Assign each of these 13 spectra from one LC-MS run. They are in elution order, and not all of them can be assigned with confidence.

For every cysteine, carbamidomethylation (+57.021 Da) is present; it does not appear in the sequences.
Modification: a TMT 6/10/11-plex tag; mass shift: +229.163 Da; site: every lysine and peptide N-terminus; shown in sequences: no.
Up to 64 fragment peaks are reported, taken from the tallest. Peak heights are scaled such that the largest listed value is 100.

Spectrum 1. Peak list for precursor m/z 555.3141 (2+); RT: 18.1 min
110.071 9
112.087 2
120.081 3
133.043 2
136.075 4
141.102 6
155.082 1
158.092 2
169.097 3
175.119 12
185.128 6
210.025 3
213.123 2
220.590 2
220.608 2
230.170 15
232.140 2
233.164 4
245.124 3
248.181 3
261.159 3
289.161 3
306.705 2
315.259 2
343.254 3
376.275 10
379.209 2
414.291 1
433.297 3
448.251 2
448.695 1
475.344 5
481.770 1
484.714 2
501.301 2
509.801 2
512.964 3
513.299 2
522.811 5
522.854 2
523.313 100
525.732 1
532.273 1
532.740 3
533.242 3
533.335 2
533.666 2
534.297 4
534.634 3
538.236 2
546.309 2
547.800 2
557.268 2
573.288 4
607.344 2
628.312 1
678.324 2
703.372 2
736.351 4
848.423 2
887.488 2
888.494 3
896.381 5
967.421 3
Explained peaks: y1 175.119, y4 448.251, b1 343.254, b2 414.291, y1-17 158.092, y2-17 245.124, y5-17 532.273, y6-18 678.324, y7-64 703.372, a1 315.259, a3 533.335, prec-64(2+) 523.313, prec-18(2+) 546.309, immonium R-17 112.087, cleaved tag 230.170
Proposed peptide: LAM(ox)TSVSR
Match probability: 90%
Could also be: n/a
Modifications: oxidation on M3
Formula: C43[13C]4H85N12[15N]O15S
Cleavages seen: 4 of 7

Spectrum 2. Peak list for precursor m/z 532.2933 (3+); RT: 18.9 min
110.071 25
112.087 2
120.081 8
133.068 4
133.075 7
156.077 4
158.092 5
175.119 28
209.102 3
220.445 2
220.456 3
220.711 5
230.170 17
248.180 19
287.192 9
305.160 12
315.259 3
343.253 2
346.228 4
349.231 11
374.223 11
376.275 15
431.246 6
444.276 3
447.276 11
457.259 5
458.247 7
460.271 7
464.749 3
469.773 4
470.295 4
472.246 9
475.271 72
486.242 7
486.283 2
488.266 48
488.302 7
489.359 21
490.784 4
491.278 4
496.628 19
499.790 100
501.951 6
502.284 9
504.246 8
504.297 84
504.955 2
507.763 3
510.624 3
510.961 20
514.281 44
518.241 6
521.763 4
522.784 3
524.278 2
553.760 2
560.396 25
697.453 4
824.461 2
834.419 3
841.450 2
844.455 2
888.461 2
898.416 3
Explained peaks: y1 376.275, y2 489.359, y3 560.396, y4 697.453, y4(2+) 349.231, b6 898.416, b7(2+) 518.241, b8(2+) 553.760, b3-64 457.259, b6-64 834.419, prec-64(3+) 510.961, immonium H 110.071, immonium F 120.081, cleaved tag 230.170
Proposed peptide: M(ox)GSETFHALK
Match probability: 90%
Could also be: n/a
Modifications: oxidation on M1
Formula: C65[13C]8H117N15[15N]2O20S
Cleavages seen: 4 of 9

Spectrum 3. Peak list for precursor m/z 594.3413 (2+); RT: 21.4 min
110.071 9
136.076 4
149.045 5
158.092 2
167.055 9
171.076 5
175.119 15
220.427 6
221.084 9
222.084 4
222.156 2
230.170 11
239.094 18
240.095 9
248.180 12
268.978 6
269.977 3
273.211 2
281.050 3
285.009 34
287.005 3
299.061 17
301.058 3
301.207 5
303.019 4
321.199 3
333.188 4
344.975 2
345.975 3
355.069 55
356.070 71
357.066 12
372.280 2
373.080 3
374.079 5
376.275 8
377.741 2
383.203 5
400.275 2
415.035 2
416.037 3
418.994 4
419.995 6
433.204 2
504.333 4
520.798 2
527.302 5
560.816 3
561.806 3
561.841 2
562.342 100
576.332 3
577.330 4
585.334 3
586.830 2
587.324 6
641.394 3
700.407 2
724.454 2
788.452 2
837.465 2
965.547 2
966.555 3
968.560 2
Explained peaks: y1 175.119, b1 301.207, b2 400.275, b6 788.452, y1-17 158.092, y3-17 383.203, b6-64 724.454, a1 273.211, a2 372.280, prec-64(2+) 562.342, prec-18(2+) 585.334, cleaved tag 230.170
Proposed peptide: AVGM(ox)LAPQR
Match probability: 90%
Could also be: n/a
Modifications: oxidation on M4
Formula: C48[13C]4H91N14[15N]O14S
Cleavages seen: 4 of 8

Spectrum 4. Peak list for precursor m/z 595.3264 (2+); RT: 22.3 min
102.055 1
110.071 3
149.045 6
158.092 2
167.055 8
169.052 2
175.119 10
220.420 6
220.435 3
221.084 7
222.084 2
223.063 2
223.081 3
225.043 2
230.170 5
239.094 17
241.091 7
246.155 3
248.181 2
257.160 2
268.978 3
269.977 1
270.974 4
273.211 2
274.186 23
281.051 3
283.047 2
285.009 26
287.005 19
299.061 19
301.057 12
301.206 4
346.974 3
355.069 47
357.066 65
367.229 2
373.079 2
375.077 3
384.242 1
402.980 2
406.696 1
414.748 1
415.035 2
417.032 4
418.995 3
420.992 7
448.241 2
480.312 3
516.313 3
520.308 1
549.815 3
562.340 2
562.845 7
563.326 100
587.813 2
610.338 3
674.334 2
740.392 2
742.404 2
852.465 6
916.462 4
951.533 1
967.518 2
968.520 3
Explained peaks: y1 175.119, y2 274.186, y4 516.313, y6 742.404, b1 301.206, b2 448.241, b4 674.334, b6 916.462, y1-17 158.092, y2-17 257.160, b2-64 384.242, b4-64 610.338, b6-64 852.465, b7-64 951.533, a1 273.211, prec-64(2+) 563.326, immonium E 102.055, cleaved tag 230.170
Proposed peptide: AM(ox)PEIEVR
Match probability: 90%
Could also be: n/a
Modifications: oxidation on M2
Formula: C48[13C]4H89N12[15N]O16S
Cleavages seen: 5 of 7

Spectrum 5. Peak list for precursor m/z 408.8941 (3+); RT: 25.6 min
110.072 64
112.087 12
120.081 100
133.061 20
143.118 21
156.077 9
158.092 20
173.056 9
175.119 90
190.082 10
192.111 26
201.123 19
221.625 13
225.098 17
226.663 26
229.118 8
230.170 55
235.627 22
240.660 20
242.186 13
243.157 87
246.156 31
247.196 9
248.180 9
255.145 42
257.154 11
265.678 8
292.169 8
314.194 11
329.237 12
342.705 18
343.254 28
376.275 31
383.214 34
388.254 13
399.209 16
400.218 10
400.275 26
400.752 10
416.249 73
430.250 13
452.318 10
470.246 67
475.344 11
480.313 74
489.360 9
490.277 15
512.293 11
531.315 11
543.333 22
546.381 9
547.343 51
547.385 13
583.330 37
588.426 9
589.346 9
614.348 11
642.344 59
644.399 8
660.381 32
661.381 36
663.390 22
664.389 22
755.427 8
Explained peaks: y1 175.119, y2 246.156, y3 383.214, y3(2+) 192.111, y4 470.246, y4(2+) 235.627, y5 583.330, y5(2+) 292.169, b1 416.249, b3 642.344, b4 755.427, y1-17 158.092, a1 388.254, a3 614.348, immonium H 110.072, immonium R-17 112.087, cleaved tag 230.170
Proposed peptide: WPELSHAR
Match probability: 99%
Could also be: n/a
Modifications: only the fixed ones
Formula: C53[13C]4H86N15[15N]O14
Cleavages seen: 6 of 7

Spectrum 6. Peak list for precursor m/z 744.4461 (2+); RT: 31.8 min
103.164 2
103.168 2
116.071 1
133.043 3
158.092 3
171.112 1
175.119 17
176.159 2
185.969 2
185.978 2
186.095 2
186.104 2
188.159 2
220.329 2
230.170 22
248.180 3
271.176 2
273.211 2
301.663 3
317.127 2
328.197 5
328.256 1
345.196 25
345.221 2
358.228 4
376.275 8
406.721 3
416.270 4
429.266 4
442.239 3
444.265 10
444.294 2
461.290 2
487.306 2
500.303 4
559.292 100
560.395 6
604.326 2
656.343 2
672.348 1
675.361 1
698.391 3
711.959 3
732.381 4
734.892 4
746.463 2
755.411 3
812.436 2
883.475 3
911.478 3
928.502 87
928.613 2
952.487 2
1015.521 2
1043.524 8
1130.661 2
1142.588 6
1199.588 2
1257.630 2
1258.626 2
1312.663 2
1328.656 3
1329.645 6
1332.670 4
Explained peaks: y1 376.275, y3 560.395, y5 746.463, y9 1130.661, b1 358.228, b2 429.266, b3 500.303, b7 928.502, cleaved tag 230.170
Proposed peptide: QAALEADALK
Match probability: 95%
Could also be: n/a
Modifications: only the fixed ones
Formula: C60[13C]8H116N14[15N]2O20
Cleavages seen: 6 of 9

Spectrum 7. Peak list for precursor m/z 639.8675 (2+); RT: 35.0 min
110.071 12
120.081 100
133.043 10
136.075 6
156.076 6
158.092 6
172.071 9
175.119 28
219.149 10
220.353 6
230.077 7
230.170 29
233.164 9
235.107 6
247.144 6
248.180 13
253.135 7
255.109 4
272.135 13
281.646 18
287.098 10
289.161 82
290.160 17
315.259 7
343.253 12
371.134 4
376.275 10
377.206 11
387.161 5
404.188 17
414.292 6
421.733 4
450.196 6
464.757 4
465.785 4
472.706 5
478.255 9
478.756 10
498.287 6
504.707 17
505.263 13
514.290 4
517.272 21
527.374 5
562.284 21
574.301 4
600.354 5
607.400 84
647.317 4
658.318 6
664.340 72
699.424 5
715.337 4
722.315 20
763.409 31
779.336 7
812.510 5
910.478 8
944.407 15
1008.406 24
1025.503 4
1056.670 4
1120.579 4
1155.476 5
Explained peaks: y1 175.119, b1 343.253, b4 600.354, b5 699.424, b6 812.510, y1-17 158.092, y3-17 450.196, a1 315.259, immonium Y 136.075, cleaved tag 230.170
Proposed peptide: LGAEVLYER
Match probability: 90%
Could also be: n/a
Modifications: only the fixed ones
Formula: C55[13C]4H96N13[15N]O17
Cleavages seen: 5 of 8
Probable second peptide in the scan: M(ox)QGCGNDFVFIDNR/3 at m/z 639.97, with y2 289.161, y3 404.188, b2 505.263, y4 517.272, b3 562.284, y5 664.340, b4 722.315, y6 763.409, b5 779.336, y7 910.478, b7 1008.406, y8 1025.503, b8 1155.476

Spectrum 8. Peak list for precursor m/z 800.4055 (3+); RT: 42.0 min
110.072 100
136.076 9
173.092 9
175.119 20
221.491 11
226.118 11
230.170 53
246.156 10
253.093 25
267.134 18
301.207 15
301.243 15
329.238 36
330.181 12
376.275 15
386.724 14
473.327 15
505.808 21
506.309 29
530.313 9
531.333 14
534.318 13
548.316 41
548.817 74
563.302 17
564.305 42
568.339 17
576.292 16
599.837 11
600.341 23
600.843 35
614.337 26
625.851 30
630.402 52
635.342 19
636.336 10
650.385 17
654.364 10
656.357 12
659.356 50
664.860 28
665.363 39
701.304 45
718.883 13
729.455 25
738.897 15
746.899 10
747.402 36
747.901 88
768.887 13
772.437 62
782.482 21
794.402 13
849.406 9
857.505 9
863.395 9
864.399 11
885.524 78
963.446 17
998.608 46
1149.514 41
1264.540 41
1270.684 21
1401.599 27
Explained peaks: y1 175.119, y2 246.156, y5 576.292, y7 849.406, y8 963.446, y10 1149.514, y11 1264.540, y12 1401.599, y12(2+) 701.304, b3 530.313, b4 659.356, b5 772.437, b6 885.524, b7 998.608, b8(2+) 568.339, b9(2+) 625.851, b10(2+) 654.364, b11(2+) 718.883, prec-18(3+) 794.402, immonium H 110.072, cleaved tag 230.170
Proposed peptide: TQAEILIHDGENCLGCIAR
Match probability: 99%
Could also be: n/a
Modifications: only the fixed ones
Formula: C97[13C]4H168N29[15N]O33S2
Cleavages seen: 13 of 18

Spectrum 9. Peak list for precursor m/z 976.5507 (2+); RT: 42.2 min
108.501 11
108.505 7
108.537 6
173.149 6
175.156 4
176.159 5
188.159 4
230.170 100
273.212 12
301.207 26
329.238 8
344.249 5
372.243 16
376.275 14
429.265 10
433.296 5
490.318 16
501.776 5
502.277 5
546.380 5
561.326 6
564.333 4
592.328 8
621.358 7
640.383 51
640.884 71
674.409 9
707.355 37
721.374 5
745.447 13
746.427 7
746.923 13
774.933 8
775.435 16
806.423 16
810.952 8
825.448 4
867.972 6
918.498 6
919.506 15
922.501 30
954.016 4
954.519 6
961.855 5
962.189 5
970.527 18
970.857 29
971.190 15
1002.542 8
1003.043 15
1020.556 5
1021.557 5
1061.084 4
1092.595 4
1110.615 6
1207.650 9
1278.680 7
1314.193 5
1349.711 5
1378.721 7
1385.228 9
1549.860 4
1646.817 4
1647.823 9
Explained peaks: y1 376.275, y3 546.380, y9 1207.650, y10 1278.680, b1 329.238, b3 561.326, b4 674.409, b5 745.447, y8-18 1092.595, cleaved tag 230.170
Proposed peptide: VTMLAPSQGYEGIK
Match probability: 90%
Could also be: n/a
Modifications: only the fixed ones
Formula: C82[13C]8H148N18[15N]2O25S
Cleavages seen: 6 of 13
Probable second peptide in the scan: AAGYDVLTATNAGPDKPGFMGGK/3 at m/z 975.87, with b2 372.243, b3 429.265, y2 433.296, y3 490.318, b4 592.328, y4 621.358, b5 707.355, b6 806.423, y6 825.448, b7 919.506, y7 922.501, b8 1020.556, b15 1646.817

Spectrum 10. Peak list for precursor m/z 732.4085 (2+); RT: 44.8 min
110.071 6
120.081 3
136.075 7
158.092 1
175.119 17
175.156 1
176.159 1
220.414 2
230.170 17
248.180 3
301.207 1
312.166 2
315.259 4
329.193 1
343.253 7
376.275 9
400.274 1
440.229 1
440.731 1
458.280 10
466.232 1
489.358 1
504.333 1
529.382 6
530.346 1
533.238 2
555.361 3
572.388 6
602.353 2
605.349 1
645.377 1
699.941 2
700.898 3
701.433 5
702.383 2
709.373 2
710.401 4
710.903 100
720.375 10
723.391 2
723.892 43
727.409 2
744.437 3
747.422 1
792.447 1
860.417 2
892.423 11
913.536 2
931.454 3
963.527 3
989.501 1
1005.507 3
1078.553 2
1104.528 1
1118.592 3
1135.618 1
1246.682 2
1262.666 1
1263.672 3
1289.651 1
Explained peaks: y1 376.275, y3 504.333, b1 343.253, b2 458.280, y9-17 989.501, y10-17 1104.528, a1 315.259, prec-18(2+) 723.391, prec-17(2+) 723.892, cleaved tag 230.170
Proposed peptide: LDGSASEAGAK
Match probability: 90%
Could also be: n/a
Modifications: only the fixed ones
Formula: C56[13C]8H108N14[15N]2O22
Cleavages seen: 4 of 10

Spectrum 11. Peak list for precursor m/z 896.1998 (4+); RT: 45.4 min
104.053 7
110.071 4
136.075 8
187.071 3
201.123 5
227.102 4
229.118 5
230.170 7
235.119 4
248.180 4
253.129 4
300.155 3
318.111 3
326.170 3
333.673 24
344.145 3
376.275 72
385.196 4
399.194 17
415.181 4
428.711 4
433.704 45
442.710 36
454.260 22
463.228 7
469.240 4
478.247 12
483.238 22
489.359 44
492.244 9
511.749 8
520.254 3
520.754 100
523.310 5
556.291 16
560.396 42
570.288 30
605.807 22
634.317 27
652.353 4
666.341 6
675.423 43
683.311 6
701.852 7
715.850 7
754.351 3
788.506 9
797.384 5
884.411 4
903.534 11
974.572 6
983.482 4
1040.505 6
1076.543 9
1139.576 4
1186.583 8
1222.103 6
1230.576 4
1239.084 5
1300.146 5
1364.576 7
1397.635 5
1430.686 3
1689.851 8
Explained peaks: y1 376.275, y2 489.359, y3 560.396, y4 675.423, y5 788.506, y6 903.534, y7 974.572, y14 1689.851, y18(2+) 1076.543, y20(2+) 1186.583, y21(2+) 1222.103, y23(2+) 1300.146, b2 454.260, b4 666.341, b4(2+) 333.673, b5 797.384, b5(2+) 399.194, b6 884.411, b6(2+) 442.710, b7 983.482, b7(2+) 492.244, b8 1040.505, b8(2+) 520.754, b9 1139.576, b9(2+) 570.288, b10(2+) 605.807, b11(2+) 634.317, b12 1430.686, b12(2+) 715.850, b22(2+) 1239.084, b25(2+) 1397.635, b6-18(2+) 433.704, b7-18(2+) 483.238, b8-18(2+) 511.749, int. AD 187.071, int. EV-28 201.123, int. PE 227.102, int. EV 229.118, int. HP 235.119, int. ADL 300.155, int. MAD 318.111, int. PEV 326.170, int. DLD 344.145, int. ADLD 415.181, int. PEVH 463.228, immonium M 104.053, immonium H 110.071, immonium Y 136.075, cleaved tag 230.170
Proposed peptide: SHPDMSVGVAGYPEVHPEAESAMADLDALK
Match probability: 99%
Could also be: n/a
Modifications: only the fixed ones
Formula: C150[13C]8H247N37[15N]2O51S2
Cleavages seen: 19 of 29

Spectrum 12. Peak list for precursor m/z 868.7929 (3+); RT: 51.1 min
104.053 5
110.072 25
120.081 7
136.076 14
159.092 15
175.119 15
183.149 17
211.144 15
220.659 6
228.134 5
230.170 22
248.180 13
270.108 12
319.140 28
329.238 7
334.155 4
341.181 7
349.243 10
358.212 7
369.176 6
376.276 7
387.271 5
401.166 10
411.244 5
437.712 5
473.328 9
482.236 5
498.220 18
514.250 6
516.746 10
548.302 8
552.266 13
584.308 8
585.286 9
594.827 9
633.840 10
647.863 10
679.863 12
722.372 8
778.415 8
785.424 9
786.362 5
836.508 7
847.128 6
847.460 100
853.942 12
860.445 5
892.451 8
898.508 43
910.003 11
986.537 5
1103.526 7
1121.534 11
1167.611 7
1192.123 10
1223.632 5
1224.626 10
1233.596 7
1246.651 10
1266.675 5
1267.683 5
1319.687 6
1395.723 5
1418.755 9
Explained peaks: y1 175.119, y3 387.271, y8 986.537, y10 1246.651, y13(2+) 910.003, b7(2+) 679.863, b4-64 722.372, a1 349.243, prec-64(3+) 847.460, immonium M 104.053, immonium F 120.081, immonium Y 136.076, cleaved tag 230.170
Proposed peptide: FM(ox)FDQSKPYPEMIELVR
Match probability: 90%
Could also be: n/a
Modifications: oxidation on M2
Formula: C114[13C]8H188N24[15N]2O32S2
Cleavages seen: 5 of 16

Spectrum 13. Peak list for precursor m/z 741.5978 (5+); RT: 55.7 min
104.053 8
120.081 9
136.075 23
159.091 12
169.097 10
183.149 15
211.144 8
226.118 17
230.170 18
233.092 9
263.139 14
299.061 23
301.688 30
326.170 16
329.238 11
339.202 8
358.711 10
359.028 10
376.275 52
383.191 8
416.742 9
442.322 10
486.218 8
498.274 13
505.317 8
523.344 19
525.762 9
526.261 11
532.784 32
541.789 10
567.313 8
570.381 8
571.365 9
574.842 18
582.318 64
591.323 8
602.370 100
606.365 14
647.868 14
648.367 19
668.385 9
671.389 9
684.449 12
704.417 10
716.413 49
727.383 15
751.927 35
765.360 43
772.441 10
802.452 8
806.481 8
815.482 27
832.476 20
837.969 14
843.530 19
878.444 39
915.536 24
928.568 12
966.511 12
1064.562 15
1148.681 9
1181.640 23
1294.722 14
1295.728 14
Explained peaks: y1 376.275, y5 843.530, y8 1148.681, y8(2+) 574.842, y11(2+) 751.927, y13(2+) 837.969, b5 765.360, b6 878.444, int. DIP 326.170, int. PIDG 383.191, immonium Y 136.075, immonium W 159.091, cleaved tag 230.170
Proposed peptide: GEYADIPIDGAVTDGNLVTAPAWPAHPAWLK
Match probability: 60%
Could also be: other (prob. 40%)

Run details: Source species: Oceanidesulfovibrio marinus. The proteins had been digested by trypsin. Which instrument and fragmentation? Q Exactive Plus and HCD.